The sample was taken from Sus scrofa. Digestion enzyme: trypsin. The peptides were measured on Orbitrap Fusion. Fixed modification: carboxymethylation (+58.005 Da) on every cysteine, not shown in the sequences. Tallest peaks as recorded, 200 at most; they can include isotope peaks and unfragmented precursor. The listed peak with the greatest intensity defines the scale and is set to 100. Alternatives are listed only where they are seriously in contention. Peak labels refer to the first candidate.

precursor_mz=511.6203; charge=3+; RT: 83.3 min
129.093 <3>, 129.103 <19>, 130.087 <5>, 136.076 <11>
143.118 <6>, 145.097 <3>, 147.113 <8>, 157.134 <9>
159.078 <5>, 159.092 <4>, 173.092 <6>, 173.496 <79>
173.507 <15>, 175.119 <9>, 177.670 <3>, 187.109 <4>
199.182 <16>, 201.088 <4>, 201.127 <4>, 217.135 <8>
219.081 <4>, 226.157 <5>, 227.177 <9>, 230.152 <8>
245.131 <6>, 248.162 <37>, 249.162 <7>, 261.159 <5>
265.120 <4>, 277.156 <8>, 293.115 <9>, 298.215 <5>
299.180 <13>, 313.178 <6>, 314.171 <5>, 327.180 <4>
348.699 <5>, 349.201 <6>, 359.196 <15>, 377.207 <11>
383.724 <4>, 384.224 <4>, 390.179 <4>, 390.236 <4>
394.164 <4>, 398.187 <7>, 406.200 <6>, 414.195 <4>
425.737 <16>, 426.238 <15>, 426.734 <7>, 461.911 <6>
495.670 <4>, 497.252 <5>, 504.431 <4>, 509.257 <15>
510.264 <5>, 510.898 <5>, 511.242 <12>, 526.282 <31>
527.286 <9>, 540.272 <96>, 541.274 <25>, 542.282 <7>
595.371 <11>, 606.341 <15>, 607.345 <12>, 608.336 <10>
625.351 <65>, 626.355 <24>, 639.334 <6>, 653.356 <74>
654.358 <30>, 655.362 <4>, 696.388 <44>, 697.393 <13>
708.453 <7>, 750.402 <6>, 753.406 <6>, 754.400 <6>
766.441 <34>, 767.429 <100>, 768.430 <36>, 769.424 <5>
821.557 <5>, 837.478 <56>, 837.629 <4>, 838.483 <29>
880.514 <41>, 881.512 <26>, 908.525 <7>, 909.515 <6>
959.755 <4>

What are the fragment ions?
129.103 → y1-H2O
130.087 → y1-NH3
136.076 → imm(Y)
147.113 → y1
159.092 → imm(W)
199.182 → LI-CO internal
226.157 → b2
227.177 → LI internal
230.152 → y2-H2O
248.162 → y2
249.162 → IY-CO internal
265.120 → YE-CO internal
277.156 → IY internal
293.115 → YE internal
298.215 → ALI internal
313.178 → b5^2
327.180 → y5^2
348.699 → b6^2
359.196 → y3-H2O
377.207 → y3
383.724 → y6^2
394.164 → YET internal
398.187 → PWN internal
406.200 → IYE internal
497.252 → PWNV internal
509.257 → b4-NH3
510.264 → b4-NH3 isotope
526.282 → b4
527.286 → b4 isotope
540.272 → y4
541.274 → y4 isotope
542.282 → y4 2nd isotope
625.351 → b5
626.355 → b5 isotope
639.334 → PWNVAA internal
653.356 → y5
654.358 → y5 isotope
655.362 → y5 2nd isotope
696.388 → b6
697.393 → b6 isotope
750.402 → b7-NH3
766.441 → y6
767.429 → b7
768.430 → b7 isotope
837.478 → y7
838.483 → y7 isotope
880.514 → b8
881.512 → b8 isotope
908.525 → y8

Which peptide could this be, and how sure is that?
KPWNVAALIYETK, 99%

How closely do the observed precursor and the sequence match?
Since the calculated m/z is 511.6206, the error works out to -0.5 ppm.

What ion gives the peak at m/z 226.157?
You are looking at b2 at m/z 226.157, which corresponds to the first 2 residues (KP), charge 1+.

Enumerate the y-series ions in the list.
y1, y2, y3, y4, y5, y6, y7 and y8.

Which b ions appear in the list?
b2, b4, b5, b6, b7 and b8.